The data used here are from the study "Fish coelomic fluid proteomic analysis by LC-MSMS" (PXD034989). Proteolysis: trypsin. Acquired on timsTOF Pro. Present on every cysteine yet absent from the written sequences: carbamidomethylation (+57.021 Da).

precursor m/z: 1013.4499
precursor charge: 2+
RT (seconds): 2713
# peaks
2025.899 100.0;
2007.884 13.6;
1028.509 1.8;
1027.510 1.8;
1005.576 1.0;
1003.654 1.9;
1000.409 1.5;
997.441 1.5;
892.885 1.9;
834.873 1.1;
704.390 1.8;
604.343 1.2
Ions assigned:
- 704.39: y7
- 834.87: y15^2
- 1027.51: y10
- 1028.51: y10+i
- 2025.90: p
Rank 1: ELDDFSYEGEHTGTNIAK
Reliability: tentative
Precursor neutral mass: 2024.885 Da